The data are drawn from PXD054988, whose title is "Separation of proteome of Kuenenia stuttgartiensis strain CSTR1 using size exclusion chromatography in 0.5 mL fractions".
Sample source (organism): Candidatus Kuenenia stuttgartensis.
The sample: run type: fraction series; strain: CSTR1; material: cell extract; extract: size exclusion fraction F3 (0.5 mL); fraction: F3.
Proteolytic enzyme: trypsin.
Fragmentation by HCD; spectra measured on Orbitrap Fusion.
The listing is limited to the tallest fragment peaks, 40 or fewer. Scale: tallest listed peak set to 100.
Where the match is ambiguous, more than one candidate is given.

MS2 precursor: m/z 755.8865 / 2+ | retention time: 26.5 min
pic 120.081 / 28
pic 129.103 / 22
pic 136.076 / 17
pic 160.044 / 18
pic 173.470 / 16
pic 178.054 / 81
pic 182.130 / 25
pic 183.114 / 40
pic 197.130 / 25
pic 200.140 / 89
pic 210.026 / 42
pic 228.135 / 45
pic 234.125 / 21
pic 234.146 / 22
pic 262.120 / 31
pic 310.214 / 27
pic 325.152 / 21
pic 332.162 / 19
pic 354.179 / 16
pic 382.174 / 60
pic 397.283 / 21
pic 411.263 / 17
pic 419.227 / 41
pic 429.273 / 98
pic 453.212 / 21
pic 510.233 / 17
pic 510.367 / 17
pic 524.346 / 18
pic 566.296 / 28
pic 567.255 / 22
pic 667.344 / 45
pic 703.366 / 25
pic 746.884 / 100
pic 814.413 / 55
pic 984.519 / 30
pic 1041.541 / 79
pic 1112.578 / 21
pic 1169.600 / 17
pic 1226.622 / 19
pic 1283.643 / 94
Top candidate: QVGGGAGGLFTFGQSK (prob. 0.99)
Modifications: none | Error: +0.6 ppm | Share of listed intensity explained: 60% | Bond coverage: 11 of 15 | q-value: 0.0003 | Protein match: ATP-dependent zinc metalloprotease FtsH (FtsH, Q1Q1P0) | Position in protein: 167-182 | Order not fixed by the main ion series: Q1-V2, G8-L9, G13-Q14, S15-K16
Labelled peaks: 234.146 -> y2; 419.227 -> y4; 566.296 -> y5; 667.344 -> y6; 814.413 -> y7; 984.519 -> y9; 1041.541 -> y10; 1112.578 -> y11; 1169.600 -> y12; 1226.622 -> y13; 1283.643 -> y14; 228.135 -> b2; 129.103 -> y1-H2O; 325.152 -> b4-NH3; 382.174 -> b5-NH3; 453.212 -> b6-NH3; 510.233 -> b7-NH3; 567.255 -> b8-NH3; 200.140 -> a2; 746.884 -> p-H2O++; 120.081 -> F immonium